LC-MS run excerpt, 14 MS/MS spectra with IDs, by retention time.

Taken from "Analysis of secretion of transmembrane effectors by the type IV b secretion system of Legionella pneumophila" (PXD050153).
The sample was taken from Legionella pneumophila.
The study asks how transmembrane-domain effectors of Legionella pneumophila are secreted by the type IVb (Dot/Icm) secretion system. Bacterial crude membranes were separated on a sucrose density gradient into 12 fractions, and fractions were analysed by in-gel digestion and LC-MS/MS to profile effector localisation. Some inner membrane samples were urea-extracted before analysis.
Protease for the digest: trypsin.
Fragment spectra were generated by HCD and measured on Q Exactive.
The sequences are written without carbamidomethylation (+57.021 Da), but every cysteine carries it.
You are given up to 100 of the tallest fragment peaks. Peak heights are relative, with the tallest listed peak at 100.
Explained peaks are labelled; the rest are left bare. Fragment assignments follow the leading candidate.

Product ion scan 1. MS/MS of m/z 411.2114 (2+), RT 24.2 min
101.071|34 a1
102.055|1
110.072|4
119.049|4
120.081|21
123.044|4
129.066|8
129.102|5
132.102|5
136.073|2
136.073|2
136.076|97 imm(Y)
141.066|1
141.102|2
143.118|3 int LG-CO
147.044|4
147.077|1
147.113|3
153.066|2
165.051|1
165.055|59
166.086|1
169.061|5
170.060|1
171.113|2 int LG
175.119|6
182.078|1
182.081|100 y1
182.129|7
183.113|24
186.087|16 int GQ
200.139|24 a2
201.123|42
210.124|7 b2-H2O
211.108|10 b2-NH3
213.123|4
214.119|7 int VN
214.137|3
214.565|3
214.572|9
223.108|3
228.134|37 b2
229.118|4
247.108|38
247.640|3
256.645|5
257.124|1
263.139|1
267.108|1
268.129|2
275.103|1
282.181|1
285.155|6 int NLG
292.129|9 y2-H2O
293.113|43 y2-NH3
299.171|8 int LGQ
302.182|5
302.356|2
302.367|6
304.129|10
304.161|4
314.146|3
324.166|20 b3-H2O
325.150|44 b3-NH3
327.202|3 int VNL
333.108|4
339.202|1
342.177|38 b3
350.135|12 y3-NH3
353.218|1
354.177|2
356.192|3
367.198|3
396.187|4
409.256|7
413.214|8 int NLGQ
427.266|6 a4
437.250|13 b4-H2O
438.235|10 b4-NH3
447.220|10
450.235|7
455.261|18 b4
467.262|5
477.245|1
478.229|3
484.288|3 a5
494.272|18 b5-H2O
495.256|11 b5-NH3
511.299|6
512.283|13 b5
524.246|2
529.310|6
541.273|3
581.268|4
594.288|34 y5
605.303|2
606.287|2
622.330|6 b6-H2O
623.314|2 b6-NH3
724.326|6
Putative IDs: {"QVNLGQY": "secure, 98%"}
Monoisotopic mass: 820.4079 Da

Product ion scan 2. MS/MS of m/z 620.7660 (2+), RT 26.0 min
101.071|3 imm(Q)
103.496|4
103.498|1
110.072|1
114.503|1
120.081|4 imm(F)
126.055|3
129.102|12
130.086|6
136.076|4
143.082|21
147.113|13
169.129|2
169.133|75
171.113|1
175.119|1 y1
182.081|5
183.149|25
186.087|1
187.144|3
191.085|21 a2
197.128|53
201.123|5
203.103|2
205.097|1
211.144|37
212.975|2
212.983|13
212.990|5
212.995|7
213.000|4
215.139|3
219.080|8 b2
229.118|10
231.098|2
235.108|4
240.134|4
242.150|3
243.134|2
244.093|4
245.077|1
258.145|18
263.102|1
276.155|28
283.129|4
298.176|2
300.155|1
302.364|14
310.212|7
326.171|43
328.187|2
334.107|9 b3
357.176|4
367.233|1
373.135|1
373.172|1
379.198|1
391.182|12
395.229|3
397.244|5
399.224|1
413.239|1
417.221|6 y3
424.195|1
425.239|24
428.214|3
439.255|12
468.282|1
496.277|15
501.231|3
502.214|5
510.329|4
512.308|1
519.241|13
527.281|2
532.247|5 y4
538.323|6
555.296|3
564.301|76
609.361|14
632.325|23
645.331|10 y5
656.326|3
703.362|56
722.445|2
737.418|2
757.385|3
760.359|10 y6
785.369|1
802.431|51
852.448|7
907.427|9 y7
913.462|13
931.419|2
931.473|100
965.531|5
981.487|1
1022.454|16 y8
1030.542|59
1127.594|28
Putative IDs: {"SMDFDLDNQR": "probable, 90%"}
Monoisotopic mass: 1239.5190 Da; Source protein: Flagellar L-ring protein (flgH, Q5ZW65); Species: Legionella pneumophila

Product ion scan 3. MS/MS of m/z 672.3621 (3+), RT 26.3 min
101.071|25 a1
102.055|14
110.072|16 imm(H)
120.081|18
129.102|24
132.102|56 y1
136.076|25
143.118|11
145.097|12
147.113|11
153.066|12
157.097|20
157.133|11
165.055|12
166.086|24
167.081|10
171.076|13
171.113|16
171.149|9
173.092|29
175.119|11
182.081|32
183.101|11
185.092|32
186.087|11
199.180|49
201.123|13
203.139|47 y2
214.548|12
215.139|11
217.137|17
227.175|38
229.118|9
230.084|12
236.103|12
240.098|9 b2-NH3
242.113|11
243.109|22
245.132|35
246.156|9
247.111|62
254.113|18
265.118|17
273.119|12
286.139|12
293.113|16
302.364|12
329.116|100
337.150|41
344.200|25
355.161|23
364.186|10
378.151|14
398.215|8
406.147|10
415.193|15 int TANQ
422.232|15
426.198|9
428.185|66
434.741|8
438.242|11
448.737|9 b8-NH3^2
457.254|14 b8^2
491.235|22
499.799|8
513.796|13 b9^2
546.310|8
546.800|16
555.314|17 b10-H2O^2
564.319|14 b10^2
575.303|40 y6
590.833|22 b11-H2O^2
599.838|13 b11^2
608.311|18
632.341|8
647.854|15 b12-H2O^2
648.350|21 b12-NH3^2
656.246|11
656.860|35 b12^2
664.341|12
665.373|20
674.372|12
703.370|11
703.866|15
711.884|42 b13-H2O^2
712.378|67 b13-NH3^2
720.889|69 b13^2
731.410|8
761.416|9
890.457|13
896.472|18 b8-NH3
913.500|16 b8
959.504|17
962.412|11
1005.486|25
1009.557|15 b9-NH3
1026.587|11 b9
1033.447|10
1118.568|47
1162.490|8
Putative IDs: {"QQVHHLGIITANQPSSTAL": "probable, 90%"}
Monoisotopic mass: 2014.0596 Da

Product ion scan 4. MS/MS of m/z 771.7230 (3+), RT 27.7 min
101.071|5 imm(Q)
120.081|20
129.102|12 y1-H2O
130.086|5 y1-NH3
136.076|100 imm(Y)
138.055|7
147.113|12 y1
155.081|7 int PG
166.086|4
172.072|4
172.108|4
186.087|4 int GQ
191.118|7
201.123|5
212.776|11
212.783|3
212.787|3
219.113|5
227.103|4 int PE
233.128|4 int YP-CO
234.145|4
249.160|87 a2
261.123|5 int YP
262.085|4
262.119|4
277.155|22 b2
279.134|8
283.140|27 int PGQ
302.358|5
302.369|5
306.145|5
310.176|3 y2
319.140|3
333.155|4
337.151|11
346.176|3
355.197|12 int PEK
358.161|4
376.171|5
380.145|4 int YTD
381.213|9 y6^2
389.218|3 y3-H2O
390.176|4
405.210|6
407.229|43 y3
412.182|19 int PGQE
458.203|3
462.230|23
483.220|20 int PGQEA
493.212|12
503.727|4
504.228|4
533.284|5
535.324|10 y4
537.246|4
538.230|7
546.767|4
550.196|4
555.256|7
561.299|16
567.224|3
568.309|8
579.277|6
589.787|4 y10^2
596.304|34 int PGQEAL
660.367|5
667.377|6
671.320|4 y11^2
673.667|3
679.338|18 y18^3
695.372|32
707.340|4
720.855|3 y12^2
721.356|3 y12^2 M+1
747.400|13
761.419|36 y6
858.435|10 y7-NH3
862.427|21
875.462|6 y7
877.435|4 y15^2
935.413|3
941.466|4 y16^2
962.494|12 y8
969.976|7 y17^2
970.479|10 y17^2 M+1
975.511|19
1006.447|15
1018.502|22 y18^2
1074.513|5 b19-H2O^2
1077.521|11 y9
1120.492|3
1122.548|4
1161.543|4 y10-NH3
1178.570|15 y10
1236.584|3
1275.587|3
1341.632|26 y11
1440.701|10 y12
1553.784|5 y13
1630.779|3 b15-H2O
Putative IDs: {"IYPGQEALVYTDSNPEKPYK selected as M+1": "secure, 99%"}
Monoisotopic mass: 2311.1372 Da; Source protein: HlyD family secretion protein (lpg0658, Q5ZXS3); Species: Legionella pneumophila

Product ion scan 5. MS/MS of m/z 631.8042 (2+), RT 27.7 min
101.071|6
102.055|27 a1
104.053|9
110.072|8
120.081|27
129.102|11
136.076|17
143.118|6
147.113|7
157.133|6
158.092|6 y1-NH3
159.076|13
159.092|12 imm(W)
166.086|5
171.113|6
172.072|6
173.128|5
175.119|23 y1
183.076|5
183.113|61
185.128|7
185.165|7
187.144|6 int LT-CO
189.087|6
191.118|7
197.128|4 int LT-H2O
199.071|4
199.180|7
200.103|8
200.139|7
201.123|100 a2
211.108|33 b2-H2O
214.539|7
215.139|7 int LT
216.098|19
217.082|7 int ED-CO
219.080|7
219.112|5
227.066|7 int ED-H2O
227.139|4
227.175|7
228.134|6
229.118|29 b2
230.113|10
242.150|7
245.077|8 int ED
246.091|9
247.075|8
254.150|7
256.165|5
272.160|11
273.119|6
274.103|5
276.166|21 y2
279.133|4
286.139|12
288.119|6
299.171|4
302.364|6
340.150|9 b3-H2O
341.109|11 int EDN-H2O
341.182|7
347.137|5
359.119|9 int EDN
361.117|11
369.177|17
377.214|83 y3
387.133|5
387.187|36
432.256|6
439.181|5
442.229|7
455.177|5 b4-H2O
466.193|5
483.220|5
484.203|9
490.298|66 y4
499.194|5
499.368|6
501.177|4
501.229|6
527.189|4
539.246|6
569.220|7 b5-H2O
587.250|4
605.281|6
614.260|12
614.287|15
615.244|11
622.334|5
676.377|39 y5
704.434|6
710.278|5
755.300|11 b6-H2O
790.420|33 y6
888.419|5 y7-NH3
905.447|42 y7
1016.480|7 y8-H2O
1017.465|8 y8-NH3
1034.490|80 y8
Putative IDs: {"EVEDNWLTTR": "secure, 99%"}
Monoisotopic mass: 1261.5939 Da

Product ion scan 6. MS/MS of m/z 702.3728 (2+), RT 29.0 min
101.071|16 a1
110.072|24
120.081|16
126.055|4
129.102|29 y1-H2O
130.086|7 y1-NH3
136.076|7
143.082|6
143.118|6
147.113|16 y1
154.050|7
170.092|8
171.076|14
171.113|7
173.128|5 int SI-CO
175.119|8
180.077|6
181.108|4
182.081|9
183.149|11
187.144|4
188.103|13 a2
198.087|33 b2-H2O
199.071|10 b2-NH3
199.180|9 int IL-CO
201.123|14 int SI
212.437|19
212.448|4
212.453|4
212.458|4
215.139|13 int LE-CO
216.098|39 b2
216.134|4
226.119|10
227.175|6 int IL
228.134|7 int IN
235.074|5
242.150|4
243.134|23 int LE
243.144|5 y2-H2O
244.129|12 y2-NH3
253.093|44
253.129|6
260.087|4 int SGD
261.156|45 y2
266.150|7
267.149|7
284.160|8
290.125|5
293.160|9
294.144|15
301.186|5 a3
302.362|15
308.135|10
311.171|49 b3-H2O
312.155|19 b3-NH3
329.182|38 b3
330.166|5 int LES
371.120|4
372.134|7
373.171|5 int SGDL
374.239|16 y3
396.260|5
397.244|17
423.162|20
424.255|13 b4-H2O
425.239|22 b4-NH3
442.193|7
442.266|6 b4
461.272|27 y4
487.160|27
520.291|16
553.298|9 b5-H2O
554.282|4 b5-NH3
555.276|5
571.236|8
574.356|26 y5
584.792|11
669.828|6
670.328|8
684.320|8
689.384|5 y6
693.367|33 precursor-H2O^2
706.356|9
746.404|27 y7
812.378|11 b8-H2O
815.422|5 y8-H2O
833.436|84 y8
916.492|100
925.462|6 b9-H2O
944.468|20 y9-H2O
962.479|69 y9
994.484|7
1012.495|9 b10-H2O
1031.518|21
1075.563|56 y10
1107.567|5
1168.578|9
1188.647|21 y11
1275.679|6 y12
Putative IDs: {"QSILESGDLSINK": "secure, 99%"}
Monoisotopic mass: 1402.7304 Da; Source protein: Type 4 coupling protein DotL (dotL, Q5ZYC6); Species: Legionella pneumophila

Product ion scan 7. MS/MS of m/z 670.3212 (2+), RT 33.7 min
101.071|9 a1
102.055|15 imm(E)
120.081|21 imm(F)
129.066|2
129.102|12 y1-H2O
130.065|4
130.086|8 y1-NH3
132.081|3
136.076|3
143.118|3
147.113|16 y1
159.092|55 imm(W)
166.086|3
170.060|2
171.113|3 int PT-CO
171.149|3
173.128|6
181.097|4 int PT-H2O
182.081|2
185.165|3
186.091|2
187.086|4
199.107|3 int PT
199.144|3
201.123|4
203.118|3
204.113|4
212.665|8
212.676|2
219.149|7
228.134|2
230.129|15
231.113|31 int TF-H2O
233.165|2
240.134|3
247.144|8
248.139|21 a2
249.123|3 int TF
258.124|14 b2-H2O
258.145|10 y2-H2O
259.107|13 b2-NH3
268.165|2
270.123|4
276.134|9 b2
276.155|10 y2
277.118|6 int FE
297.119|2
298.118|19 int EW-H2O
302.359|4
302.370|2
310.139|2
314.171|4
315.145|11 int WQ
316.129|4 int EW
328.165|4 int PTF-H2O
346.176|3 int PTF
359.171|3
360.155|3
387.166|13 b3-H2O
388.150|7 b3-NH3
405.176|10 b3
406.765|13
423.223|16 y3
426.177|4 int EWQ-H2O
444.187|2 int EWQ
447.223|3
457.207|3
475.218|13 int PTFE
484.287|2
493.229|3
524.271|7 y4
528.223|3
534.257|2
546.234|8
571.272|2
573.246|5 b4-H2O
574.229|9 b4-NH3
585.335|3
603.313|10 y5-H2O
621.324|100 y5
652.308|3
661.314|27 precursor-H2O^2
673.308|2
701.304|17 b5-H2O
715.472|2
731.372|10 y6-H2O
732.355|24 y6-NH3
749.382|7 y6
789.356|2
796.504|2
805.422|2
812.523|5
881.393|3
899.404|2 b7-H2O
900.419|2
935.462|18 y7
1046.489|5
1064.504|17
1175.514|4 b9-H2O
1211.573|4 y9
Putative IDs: {"QFEWQPTFEK": "secure, 99%"}
Monoisotopic mass: 1338.6245 Da; Source protein: Uncharacterized protein (Q8RNN8); Species: Legionella pneumophila

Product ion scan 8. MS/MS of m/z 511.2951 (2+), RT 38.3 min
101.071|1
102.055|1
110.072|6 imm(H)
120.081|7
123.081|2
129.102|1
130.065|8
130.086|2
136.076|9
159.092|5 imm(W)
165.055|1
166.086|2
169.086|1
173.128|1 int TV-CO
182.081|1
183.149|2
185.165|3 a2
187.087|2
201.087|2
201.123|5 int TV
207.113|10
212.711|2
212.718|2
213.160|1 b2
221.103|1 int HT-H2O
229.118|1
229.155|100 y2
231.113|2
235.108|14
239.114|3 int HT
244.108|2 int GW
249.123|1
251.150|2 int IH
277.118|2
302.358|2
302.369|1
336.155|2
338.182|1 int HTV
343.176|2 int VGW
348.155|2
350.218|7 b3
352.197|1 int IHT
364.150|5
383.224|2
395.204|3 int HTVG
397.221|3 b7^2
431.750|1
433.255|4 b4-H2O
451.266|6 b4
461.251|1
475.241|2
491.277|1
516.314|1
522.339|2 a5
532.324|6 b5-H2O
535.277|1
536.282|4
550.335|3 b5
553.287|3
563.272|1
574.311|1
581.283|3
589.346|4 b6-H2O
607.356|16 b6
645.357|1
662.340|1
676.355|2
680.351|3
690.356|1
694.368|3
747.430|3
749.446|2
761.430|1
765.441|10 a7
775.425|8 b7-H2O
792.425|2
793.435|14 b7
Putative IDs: {"VIHTVGWPL": "secure, 99%"}
Monoisotopic mass: 1020.5757 Da

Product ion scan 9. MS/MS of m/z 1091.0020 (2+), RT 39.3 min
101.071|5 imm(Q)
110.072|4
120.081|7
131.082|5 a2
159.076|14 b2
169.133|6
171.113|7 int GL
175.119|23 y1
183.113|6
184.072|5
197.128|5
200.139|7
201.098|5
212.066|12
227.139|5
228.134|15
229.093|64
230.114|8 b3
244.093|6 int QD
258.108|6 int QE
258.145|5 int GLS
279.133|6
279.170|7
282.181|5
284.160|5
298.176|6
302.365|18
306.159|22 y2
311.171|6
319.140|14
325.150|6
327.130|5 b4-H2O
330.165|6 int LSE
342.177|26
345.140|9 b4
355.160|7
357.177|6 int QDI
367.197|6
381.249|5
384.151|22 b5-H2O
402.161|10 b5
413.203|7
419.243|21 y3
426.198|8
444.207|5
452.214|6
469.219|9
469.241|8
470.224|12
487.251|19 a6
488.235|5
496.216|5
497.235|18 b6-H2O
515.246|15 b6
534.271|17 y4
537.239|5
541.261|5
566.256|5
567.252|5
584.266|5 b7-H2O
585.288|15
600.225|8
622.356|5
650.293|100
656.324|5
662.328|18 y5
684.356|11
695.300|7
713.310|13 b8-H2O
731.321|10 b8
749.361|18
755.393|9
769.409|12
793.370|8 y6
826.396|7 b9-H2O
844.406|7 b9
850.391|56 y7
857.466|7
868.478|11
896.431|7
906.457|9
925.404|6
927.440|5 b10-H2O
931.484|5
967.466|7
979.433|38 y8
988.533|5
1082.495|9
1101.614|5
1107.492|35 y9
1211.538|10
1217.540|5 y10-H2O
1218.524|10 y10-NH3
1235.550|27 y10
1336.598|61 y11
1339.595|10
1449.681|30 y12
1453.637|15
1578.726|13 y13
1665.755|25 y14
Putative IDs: {"SAADGLSELTQQEGMQDIMR selected as M+1": "secure, 99%"}
Monoisotopic mass: 2178.9885 Da

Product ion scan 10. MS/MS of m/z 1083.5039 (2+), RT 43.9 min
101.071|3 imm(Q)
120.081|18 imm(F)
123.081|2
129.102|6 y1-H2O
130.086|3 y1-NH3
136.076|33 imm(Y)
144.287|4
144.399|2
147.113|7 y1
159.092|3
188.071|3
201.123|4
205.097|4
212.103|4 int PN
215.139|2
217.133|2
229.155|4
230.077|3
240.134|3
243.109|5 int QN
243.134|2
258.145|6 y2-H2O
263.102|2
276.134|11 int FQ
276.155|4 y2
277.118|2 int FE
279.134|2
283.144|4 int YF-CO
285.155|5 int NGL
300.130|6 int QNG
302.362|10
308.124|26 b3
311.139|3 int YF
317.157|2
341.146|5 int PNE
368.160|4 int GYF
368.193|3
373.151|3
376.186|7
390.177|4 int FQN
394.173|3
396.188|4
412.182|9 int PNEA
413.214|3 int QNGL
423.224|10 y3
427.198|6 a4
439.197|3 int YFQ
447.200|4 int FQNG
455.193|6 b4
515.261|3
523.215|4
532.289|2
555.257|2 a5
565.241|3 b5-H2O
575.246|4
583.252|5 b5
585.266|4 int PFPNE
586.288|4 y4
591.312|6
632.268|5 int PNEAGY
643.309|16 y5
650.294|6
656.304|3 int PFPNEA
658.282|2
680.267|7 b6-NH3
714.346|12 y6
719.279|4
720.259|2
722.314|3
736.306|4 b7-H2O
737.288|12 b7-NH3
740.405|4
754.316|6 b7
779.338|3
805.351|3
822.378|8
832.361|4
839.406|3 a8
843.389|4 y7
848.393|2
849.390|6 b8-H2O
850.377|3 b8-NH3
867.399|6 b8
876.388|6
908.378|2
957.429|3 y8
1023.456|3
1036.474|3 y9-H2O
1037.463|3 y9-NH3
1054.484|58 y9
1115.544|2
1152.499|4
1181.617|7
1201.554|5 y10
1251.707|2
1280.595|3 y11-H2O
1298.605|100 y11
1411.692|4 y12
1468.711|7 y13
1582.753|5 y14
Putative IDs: {"SGYFQNGLPFPNEAGYFEK selected as M+1": "secure, 99%"}
Monoisotopic mass: 2163.9902 Da

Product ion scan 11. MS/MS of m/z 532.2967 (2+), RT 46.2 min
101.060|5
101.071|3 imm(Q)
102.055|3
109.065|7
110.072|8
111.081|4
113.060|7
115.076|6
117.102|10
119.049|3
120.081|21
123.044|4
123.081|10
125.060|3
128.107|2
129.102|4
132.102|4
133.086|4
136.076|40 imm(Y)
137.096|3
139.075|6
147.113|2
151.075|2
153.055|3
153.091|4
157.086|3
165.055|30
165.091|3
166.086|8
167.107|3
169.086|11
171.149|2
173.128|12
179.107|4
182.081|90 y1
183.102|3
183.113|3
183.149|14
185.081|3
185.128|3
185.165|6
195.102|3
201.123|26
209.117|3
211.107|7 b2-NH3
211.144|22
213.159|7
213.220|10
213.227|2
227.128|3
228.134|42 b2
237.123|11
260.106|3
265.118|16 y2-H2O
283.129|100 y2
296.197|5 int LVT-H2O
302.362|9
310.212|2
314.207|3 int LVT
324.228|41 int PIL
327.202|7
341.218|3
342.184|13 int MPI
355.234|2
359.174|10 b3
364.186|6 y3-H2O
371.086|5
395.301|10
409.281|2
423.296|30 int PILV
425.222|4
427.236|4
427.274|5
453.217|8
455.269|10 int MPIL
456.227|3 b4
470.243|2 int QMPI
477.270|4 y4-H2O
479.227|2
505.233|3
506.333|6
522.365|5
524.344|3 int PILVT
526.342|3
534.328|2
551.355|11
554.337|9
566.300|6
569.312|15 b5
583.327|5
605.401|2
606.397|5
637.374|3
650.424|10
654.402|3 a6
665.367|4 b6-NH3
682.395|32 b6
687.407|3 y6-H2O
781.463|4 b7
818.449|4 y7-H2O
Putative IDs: {"VQMPILVTY": "secure, 99%"}
Monoisotopic mass: 1062.5784 Da

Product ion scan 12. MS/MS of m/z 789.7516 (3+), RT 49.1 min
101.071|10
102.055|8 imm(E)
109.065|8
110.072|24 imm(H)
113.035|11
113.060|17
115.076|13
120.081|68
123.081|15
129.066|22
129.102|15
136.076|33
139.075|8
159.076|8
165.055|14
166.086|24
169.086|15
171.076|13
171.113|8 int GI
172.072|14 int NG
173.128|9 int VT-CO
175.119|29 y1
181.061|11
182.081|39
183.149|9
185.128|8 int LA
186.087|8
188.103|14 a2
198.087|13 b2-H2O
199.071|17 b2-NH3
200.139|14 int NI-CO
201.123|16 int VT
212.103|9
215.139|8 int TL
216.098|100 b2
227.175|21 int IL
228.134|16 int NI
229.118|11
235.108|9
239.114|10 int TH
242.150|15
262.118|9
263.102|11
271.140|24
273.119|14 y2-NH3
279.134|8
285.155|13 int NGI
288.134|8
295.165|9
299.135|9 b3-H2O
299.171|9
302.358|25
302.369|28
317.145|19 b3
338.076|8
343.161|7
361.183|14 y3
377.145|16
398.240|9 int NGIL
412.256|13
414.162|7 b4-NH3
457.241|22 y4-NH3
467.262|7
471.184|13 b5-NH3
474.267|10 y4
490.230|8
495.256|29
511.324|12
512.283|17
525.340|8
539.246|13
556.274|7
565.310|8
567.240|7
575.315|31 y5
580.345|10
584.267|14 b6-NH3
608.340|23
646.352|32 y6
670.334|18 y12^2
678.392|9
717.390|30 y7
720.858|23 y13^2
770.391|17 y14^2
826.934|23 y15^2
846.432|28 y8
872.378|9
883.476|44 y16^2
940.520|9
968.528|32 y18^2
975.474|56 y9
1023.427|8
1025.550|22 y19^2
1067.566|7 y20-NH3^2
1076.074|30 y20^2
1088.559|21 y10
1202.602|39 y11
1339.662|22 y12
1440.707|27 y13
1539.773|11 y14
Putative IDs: {"TNTNGILLVTHNIEEAATLADR selected as M+1": "secure, 99%"}
Monoisotopic mass: 2365.2238 Da

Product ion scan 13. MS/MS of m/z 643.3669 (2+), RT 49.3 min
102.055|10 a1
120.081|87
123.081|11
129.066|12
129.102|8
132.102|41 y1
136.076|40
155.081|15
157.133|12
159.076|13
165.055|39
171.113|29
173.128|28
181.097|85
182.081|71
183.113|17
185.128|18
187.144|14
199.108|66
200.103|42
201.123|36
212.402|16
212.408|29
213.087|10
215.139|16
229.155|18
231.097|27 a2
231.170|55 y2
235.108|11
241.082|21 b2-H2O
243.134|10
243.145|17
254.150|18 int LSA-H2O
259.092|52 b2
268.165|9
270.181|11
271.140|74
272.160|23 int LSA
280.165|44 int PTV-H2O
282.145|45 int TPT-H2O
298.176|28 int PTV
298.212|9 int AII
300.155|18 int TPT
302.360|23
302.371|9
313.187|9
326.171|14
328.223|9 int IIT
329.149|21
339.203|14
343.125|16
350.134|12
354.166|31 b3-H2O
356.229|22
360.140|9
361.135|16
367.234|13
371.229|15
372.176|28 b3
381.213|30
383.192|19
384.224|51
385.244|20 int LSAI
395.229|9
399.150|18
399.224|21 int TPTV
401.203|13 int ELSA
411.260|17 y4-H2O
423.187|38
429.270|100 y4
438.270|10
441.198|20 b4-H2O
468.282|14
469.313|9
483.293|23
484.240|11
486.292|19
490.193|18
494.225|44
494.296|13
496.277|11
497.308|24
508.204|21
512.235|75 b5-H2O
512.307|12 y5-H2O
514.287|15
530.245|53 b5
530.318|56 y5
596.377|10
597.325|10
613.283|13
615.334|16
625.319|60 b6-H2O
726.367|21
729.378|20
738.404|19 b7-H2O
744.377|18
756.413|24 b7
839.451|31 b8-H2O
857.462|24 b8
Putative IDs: {"EELSAIITPTVL": "secure, 99%"}
Monoisotopic mass: 1284.7177 Da

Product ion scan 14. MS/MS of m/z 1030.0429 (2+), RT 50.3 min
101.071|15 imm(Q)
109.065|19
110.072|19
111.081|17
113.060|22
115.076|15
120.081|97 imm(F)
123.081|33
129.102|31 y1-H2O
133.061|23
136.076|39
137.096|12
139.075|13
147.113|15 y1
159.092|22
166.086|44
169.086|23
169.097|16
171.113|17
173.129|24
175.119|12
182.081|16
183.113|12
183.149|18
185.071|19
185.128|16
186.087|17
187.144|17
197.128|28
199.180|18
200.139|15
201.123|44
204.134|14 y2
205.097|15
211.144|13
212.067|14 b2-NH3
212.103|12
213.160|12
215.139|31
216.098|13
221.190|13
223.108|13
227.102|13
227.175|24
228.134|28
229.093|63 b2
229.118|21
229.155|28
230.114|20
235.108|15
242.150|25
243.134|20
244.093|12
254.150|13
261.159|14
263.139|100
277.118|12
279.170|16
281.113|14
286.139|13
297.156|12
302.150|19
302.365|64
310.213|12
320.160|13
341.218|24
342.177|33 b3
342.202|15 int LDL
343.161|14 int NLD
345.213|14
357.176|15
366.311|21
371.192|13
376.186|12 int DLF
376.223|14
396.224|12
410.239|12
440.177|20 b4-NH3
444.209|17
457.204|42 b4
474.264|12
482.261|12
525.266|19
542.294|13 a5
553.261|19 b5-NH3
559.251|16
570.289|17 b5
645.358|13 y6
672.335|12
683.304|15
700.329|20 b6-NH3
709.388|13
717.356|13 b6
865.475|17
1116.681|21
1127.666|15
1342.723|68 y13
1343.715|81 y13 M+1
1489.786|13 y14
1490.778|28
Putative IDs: {"NNLDLFPTIASDILQAEGK": "probable, 90%"}
Monoisotopic mass: 2058.0633 Da